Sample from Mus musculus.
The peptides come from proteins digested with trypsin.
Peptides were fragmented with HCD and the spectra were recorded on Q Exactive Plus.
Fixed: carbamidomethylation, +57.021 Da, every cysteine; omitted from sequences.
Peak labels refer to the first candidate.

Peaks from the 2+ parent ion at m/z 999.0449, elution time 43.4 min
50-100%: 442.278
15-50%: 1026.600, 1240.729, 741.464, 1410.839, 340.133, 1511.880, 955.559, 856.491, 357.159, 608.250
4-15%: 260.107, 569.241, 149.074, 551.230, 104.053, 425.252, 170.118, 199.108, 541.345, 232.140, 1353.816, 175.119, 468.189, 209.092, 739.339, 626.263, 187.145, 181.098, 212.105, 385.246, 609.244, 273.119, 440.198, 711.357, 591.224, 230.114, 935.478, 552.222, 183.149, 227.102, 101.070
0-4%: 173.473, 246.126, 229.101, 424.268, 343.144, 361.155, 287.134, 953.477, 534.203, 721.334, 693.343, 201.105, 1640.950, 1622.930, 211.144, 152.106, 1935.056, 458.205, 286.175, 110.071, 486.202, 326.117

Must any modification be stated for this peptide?
Yes: hydroxyisobutyrylation on K8.

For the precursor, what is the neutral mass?
Result 1996.075 Da; calc: (m/z − 1.00728) × 2.

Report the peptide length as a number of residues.
Length: 18 residues.

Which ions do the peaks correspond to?
y4: 442.28
y10: 1026.60
y11: 1240.73
y7: 741.46
y13: 1410.84
b3-H2O: 340.13
y14: 1511.88
y9: 955.56
y8: 856.49
int(PMQ): 357.16
int(MQ): 260.11
b5-H2O: 569.24
Imm-M: 104.05
y4-NH3: 425.25
a2: 199.11
y5: 541.35
y2: 232.14
y12: 1353.82
y1: 175.12
b4-H2O: 468.19
b2-H2O: 209.09
b7-H2O: 739.34
b6-H2O: 626.26
int(QT-H2O): 212.11
int(GIK[hydroxyisobutyryl]): 385.25
int(QT): 230.11
int(PI-CO): 183.15
b2: 227.10
Imm-Q: 101.07
int(PM): 229.10
y4-H2O: 424.27
int(MQT-H2O): 343.14
int(MQT): 361.16
int(QTG): 287.13
b8-H2O: 953.48
int(PM-CO): 201.11
y15-NH3: 1622.93
int(PI): 211.14
a4: 458.21
int(K[hydroxyisobutyryl]A): 286.18
b4: 486.20

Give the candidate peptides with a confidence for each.
1. EPMQTGIK[hydroxyisobutyryl]AVDSLVPIGR | good, 85%
2. EPMQTGLK[hydroxyisobutyryl]AVDSLVPIGR | speculative, 5%
The I/L forms fit the peaks equally well.

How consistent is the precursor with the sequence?
Calc. m/z 999.0404, error +4.5 ppm.

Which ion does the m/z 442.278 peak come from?
m/z 442.278 is assigned as y4, that is, the last 4 residues (PIGR), charge 1+.

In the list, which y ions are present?
y1, y2, y4, y5, y7, y8, y9, y10, y11, y12, y13 and y14.